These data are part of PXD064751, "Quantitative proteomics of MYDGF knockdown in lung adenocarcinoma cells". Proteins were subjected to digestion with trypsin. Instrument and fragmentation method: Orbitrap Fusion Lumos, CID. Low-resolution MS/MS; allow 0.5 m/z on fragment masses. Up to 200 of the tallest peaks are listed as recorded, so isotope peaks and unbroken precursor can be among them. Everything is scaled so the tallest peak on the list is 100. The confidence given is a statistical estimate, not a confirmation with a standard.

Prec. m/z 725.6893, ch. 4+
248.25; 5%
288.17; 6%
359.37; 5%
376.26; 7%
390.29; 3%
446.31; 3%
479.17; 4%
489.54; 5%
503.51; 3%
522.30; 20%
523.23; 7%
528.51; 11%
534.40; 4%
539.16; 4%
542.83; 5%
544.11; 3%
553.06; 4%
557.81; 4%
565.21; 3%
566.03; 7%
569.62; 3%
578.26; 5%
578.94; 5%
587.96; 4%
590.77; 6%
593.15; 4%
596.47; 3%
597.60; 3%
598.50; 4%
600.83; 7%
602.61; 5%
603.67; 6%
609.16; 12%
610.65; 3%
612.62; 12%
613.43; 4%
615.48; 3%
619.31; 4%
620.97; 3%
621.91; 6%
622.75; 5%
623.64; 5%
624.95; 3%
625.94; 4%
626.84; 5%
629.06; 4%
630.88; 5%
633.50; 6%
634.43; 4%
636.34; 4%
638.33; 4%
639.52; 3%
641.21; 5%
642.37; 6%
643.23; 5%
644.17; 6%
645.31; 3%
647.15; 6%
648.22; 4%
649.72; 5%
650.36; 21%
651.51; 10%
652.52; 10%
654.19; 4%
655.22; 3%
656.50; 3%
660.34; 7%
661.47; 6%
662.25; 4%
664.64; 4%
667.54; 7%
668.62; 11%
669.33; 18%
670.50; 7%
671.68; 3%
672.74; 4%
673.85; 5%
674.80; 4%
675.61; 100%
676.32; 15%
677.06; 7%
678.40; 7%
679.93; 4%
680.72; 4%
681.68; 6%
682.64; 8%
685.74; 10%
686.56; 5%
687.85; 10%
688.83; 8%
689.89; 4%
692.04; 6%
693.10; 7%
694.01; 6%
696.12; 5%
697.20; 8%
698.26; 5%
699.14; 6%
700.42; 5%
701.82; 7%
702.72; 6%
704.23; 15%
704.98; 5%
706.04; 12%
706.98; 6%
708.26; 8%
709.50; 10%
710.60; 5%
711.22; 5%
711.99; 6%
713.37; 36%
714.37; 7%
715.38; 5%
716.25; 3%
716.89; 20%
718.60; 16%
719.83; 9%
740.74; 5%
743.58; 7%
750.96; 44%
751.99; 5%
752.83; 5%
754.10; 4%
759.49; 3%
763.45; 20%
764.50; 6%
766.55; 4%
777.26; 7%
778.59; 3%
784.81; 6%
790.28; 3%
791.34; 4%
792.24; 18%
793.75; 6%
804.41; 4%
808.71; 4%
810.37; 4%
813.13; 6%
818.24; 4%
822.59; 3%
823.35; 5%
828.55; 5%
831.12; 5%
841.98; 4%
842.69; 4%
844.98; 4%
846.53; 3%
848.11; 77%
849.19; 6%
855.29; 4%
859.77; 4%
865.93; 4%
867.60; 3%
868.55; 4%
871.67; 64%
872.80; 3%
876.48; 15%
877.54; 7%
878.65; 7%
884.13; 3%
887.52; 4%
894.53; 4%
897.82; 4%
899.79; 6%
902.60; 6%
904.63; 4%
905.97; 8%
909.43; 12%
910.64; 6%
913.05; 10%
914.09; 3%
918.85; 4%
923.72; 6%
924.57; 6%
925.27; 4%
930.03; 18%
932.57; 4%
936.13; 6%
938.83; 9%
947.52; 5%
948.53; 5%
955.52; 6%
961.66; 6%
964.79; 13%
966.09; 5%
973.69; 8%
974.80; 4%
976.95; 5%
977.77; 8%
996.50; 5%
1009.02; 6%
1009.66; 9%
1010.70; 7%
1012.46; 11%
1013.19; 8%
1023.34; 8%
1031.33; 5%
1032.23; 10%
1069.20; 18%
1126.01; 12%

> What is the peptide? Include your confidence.
[+229.1629]-GYFLK[+229.1629]GVLVFLEQALIQYALR
How sure: 0.99
Competing matches: n/a

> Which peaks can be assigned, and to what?
y2+ = 288.17; y4+ = 522.30; y5+ = 650.36; y6+ = 763.45; y7+ = 876.48; y8+ = 947.52; b7++ = 612.62; b9++ = 718.60; b10++ = 792.24; b12++ = 913.05; b14++ = 1012.46; b15++ = 1069.20; b16++ = 1126.01; b11++ or b18+++ = 848.11; y4+ iso1 = 523.23; y5+ iso1 = 651.51; y6+ iso1 = 764.50; y7+ iso1 = 877.54

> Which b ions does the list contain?
b7, b9, b10, b12, b14, b15 and b16.